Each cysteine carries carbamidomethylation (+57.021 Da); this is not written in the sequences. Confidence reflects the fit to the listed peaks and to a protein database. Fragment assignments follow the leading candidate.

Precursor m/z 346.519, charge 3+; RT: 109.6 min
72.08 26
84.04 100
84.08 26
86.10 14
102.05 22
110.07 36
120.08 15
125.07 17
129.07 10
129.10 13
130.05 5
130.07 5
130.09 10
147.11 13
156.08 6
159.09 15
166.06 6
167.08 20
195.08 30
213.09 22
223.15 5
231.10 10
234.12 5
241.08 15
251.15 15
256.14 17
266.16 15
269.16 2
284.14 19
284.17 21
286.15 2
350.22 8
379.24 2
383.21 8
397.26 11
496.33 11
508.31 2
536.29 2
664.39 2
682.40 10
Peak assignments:
147.11	y1+
284.17	y2+
397.26	y3+
496.33	y4+
682.40	y5+
129.10	y1-H2O+
130.09	y1-NH3+
266.16	y2-H2O+
379.24	y3-H2O+
241.08	b2-H2O+
102.05	a1+
231.10	a2+
350.22	internal VLH
383.21	internal PWV
72.08	immonium V
84.04	immonium E-H2O
84.08	immonium K-NH3
86.10	immonium L/I
110.07	immonium H
159.09	immonium W
Proposed peptide: EEPWVLHK
Probability correct: 0.99
Also possible: none found
Mods: none | Formula: C49H72N12O13 | Bonds covered: 5 of 7 | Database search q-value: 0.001 | From protein: Methionine--tRNA ligase (metG, P56127) | Residues: 429-436

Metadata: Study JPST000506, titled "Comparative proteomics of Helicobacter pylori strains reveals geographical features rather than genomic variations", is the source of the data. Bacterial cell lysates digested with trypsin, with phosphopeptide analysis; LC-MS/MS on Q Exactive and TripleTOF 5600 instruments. Sample conditions: organism: Helicobacter pylori. Proteins were cut into peptides with trypsin.